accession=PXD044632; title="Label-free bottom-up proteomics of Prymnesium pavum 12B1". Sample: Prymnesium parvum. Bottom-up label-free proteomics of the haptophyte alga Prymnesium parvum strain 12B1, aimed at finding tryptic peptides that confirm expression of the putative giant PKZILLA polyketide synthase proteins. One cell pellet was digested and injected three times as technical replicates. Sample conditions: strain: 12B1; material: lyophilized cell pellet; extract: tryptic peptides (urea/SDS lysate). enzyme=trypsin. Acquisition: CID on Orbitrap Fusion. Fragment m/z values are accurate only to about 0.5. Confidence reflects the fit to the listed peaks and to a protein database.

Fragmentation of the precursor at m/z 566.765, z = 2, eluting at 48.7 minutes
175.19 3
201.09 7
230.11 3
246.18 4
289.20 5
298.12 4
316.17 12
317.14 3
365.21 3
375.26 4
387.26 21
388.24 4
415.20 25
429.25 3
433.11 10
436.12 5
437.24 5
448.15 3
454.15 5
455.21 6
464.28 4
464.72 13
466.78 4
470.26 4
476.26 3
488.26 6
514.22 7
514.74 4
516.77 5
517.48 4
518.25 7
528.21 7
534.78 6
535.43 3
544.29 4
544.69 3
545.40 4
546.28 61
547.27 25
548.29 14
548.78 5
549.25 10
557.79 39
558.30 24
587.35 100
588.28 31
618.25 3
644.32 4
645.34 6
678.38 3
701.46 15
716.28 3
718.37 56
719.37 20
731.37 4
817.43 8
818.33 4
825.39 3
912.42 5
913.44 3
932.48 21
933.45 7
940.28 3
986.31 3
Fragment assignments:
y1 175.19
y2 246.18
y3 375.26
y5 587.35
y6 718.37
y7 817.43
y8 932.48
y8++ 466.78
b2 201.09
b3 316.17
b4 415.20
b5 546.28
b3-H2O 298.12
b5-H2O 528.21
a4 387.26
a5 518.25
precursor-H2O++ 557.79
b5 13C 547.27
y5 13C 588.28
y6 13C 719.37
y7 13C 818.33
y8 13C 933.45
Suggested sequence: LSDVMPDEAR, 0.99
Formula: C46H77N13O18S
Calculated monoisotopic mass: 1131.5230 Da
Cleavages seen: 7 of 9
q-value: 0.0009